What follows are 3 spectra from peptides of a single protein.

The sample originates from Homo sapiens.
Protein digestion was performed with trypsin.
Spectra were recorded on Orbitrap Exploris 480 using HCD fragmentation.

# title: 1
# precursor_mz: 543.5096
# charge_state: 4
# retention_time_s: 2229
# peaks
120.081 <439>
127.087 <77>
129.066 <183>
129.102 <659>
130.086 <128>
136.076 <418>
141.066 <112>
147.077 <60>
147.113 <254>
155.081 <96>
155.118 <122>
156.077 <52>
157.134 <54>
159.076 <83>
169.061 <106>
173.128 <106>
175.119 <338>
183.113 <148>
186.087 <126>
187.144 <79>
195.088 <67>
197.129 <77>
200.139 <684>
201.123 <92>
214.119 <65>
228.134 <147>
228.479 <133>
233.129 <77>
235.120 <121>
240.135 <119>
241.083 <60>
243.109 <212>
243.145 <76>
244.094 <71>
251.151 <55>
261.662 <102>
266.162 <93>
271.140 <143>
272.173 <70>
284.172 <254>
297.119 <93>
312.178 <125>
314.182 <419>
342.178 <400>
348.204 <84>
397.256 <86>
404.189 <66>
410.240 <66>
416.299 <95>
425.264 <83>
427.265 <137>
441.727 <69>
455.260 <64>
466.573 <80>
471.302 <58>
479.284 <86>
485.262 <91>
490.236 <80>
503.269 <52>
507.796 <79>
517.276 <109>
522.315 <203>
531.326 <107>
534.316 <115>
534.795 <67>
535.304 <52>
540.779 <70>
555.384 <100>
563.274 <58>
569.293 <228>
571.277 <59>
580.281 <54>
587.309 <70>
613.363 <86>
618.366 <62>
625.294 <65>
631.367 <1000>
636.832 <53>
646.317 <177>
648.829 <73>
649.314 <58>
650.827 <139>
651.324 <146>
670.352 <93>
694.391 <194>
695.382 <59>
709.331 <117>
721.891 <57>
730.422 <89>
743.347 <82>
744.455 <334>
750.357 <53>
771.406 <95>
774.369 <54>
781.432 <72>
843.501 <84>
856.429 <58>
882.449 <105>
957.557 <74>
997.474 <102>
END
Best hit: NLASEKQQM(+15.99)GADGMYDKLR
Posterior probability: 99%
Interpreted peaks:
- y1, 175.119
- y3, 416.299
- y4, 531.326
- y4²⁺, 266.162
- y5, 694.391
- y7, 882.449
- y7²⁺, 441.727
- y8, 997.474
- y10²⁺, 563.274
- b2, 228.134
- b7, 771.406
- y8-H2O²⁺, 490.236
- a2, 200.139
- Y immonium, 136.076
Probable co-eluting peptide: LQEKEDLQELNDR (3+), giving y3 404.189, y4 517.276, y5 646.317, y6 774.369

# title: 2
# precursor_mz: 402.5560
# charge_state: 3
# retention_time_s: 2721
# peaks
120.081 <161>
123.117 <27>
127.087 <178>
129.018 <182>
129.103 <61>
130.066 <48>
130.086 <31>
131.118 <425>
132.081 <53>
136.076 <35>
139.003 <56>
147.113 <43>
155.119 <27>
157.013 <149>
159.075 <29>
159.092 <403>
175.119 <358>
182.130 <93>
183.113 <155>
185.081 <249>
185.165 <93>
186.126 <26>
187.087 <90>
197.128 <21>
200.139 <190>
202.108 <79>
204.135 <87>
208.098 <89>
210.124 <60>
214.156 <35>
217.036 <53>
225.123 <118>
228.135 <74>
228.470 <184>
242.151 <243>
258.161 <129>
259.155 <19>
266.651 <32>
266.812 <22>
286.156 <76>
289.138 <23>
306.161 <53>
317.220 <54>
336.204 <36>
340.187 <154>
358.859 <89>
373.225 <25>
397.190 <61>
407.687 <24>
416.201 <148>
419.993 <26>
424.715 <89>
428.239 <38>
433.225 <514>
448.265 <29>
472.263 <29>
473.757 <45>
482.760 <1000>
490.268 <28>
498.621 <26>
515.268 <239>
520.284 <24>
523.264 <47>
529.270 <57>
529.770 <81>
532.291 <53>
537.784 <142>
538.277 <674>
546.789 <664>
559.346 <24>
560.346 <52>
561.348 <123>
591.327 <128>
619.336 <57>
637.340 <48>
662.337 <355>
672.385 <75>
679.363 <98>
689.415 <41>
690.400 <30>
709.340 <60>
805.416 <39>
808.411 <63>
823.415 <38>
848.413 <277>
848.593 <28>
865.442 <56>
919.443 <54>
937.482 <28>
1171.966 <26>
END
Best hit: IQVWFSNRR
Posterior probability: 99%
Interpreted peaks:
- y1, 175.119
- y4, 532.291
- y4²⁺, 266.651
- y5, 679.363
- y5²⁺, 340.187
- y6, 865.442
- y6²⁺, 433.225
- y7²⁺, 482.760
- y8²⁺, 546.789
- b2, 242.151
- y3-NH3, 428.239
- y4-NH3, 515.268
- y5-NH3, 662.337
- y6-NH3, 848.413
- y6-NH3²⁺, 424.715
- y7-H2O²⁺, 473.757
- y8-H2O²⁺, 537.784
- y8-NH3²⁺, 538.277
- b2-NH3, 225.123
- a2, 214.156
- internal QV-CO, 200.139
- internal QV, 228.135
- internal VW-CO, 258.161
- internal VW, 286.156
- F immonium, 120.081
- W immonium, 159.092

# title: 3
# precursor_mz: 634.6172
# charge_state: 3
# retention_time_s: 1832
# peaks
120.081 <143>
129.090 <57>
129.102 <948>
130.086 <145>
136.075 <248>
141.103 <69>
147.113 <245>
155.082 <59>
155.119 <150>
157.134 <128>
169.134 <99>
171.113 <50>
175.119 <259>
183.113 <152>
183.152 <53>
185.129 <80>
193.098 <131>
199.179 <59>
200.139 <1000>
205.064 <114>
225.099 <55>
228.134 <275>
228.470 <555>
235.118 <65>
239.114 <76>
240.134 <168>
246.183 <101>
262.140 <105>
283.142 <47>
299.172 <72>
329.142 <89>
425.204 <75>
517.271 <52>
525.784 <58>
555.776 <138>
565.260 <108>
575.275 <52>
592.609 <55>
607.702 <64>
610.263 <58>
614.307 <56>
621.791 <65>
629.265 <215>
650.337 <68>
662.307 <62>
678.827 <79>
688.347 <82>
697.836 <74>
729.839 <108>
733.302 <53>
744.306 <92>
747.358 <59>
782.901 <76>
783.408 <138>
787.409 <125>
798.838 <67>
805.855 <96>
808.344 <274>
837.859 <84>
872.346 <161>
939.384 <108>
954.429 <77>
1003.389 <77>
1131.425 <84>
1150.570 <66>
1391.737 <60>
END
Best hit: NLASEKQQMGADGM(+15.99)YDK
Posterior probability: 99%
Interpreted peaks:
- y1, 147.113
- y2, 262.140
- y3, 425.204
- y5, 629.265
- y8, 872.346
- y9, 1003.389
- y15²⁺, 837.859
- b2, 228.134
- b3, 299.172
- y1-H2O, 129.102
- y1-NH3, 130.086
- y5-CH4SO, 565.260
- y8-CH4SO, 808.344
- y9-CH4SO, 939.384
- y15-CH4SO²⁺, 805.855
- a2, 200.139
- Y immonium, 136.075

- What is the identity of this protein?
  Paired box protein Pax-6 (PAX6, P26367).

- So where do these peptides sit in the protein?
  NLASEKQQMGADGMYDK (129-145), NLASEKQQMGADGMYDKLR (129-147), IQVWFSNRR (254-262).

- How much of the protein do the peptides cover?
  That is 28 of 422 residues, so 7%.